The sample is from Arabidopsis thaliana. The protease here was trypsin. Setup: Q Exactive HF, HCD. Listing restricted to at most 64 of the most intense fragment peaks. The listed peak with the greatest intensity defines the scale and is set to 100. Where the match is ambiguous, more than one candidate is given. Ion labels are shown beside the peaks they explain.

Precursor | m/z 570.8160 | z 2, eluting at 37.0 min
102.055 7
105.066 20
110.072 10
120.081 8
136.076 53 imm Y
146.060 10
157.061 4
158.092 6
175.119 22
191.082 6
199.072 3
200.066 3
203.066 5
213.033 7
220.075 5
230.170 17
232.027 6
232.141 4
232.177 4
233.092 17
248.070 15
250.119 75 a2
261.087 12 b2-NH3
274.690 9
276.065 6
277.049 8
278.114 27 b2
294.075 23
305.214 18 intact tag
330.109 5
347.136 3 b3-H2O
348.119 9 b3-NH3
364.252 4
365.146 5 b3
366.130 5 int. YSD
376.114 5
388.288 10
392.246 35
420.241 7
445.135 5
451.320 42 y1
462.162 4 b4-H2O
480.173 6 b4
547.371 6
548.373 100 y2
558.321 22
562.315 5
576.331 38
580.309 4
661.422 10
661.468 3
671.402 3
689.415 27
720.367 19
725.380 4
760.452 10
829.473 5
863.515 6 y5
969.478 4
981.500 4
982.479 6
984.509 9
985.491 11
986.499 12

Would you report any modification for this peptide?
Yes. Present: a TMTpro tag on K7.

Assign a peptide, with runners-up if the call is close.
1. NYSDLPK(+304.21)	98%

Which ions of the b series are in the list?
b2, b3 and b4.

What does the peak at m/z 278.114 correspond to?
mz=278.114; ion=b2; description=the first 2 residues (NY), charge 1+

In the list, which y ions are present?
y1, y2 and y5.

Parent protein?
Adenylosuccinate synthetase, chloroplastic (PURA, Q96529), residues 452 to 458; the same sequence is also encoded elsewhere (other genes: 2).